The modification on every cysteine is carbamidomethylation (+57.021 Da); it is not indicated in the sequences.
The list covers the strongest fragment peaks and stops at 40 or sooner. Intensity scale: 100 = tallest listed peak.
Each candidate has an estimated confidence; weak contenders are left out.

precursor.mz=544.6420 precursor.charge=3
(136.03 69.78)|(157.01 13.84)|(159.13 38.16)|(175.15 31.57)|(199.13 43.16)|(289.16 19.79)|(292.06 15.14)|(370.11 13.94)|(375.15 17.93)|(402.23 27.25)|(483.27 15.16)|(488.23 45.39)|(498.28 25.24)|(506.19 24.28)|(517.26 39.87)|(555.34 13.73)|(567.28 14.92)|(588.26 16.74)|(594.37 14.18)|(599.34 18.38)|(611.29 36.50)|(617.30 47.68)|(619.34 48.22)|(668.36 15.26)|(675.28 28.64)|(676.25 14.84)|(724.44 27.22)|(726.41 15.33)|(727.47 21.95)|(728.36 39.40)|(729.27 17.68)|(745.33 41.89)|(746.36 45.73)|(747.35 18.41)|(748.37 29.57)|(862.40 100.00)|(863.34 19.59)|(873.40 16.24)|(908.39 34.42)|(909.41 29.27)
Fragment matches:
ion	m/z
imm. Y	136.03
y1-H2O	157.01
y1	175.15
b3	370.11
y3	375.15
y4	488.23
b4	498.28
b5-NH3	594.37
y5-H2O	599.34
b5	611.29
y5	617.30
b6	724.44
y6	745.33
y7	908.39
Plausible peptides:
1. KIQQLIYQEIAER (near certain, 99%)
Matched intensity: 38%
Backbone bonds with an ion: 9 of 12
Source protein: Cytochrome P450 (Tery_3119, Q10ZS2)
Residues: 208-220
Taxon: Trichodesmium erythraeum

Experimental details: Sample organism: Trichodesmium erythraeum IMS101. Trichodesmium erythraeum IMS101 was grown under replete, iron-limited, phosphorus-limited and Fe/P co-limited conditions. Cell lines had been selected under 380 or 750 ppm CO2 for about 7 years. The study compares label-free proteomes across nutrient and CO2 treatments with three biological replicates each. Digest: trypsin. The data come from Orbitrap Fusion. Fragment tolerance: 0.5 m/z.